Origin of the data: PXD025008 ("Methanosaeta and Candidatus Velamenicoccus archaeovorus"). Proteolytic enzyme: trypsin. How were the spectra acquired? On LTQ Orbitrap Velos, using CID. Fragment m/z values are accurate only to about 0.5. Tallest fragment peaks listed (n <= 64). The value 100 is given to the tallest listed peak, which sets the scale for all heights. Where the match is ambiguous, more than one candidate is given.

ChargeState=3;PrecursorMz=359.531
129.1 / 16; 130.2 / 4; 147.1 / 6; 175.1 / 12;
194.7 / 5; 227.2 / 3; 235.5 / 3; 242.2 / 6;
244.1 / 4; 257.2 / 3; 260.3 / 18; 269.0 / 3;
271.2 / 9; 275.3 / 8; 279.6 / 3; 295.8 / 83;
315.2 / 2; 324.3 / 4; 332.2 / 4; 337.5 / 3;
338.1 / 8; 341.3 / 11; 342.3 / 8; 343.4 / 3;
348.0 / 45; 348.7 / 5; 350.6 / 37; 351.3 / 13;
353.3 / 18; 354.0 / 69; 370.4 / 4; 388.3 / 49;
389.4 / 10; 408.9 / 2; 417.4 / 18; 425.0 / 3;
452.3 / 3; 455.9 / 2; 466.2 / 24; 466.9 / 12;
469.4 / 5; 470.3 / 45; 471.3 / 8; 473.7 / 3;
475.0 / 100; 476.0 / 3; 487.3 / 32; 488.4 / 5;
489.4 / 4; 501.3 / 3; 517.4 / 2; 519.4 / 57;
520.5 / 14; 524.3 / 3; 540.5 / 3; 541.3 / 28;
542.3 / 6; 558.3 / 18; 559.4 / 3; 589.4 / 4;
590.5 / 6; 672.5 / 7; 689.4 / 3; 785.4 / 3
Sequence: KDNEAMLKK - 99%
Modifications: none
Share of listed intensity explained: 62%
Backbone bonds with an ion: 6 of 8
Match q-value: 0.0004
Residues whose order the peaks leave open: N3-E4
Matched peaks:
475.0  y8++
295.8  y5++
354.0  precursor-H2O+++
519.4  y4
388.3  y3
487.3  b4
541.3  b5-NH3
558.3  b5
260.3  y4++
417.4  y7++
520.5  y4 isotope
351.3  y6-H2O++
341.3  b3-NH3
389.4  y3 isotope
275.3  y2
590.5  y5
542.3  b5-NH3 isotope
488.4  b4 isotope
370.4  y3-H2O
559.4  b5 isotope
689.4  b6
227.2  b2-NH3
257.2  y2-H2O